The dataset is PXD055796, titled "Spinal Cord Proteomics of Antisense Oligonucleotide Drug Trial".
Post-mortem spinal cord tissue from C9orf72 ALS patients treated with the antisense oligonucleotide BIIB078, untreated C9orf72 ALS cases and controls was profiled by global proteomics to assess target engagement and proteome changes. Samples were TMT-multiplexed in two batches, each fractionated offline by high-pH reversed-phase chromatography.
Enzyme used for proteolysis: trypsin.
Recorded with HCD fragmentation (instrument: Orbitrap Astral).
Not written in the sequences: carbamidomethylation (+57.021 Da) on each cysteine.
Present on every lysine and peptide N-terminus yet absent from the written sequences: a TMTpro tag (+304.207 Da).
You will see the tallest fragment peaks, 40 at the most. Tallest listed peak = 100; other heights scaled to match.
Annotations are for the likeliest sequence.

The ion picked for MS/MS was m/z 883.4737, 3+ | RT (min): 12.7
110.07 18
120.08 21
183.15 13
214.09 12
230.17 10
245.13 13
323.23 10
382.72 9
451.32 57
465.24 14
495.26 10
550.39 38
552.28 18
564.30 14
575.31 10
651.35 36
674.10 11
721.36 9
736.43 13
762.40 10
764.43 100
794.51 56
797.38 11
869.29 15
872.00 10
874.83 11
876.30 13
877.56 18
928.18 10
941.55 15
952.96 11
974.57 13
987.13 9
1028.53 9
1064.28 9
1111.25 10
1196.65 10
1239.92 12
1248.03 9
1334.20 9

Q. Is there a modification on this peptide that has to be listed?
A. Yes. To report: oxidation on M13.

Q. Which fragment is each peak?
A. 120.08 immonium F, 245.13 int. PF, 451.32 y1, 465.24 b1, 550.39 y2, 552.28 b2, 651.35 b3, 736.43 a4, 764.43 b4, 794.51 y4, 941.55 y5, 974.57 b6

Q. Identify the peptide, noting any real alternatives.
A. CSVLPLSQNQEFM(ox)PFVK - 0.99

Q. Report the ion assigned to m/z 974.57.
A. m/z: 974.57 | Ion: b6 | Description: the first 6 residues (CSVLPL), charge 1+

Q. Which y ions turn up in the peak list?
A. y1, y2, y4 and y5.

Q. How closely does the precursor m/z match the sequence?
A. The calculated value is m/z 883.4739, and the resulting error is -0.2 ppm.

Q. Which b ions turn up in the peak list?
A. b1, b2, b3, b4 and b6.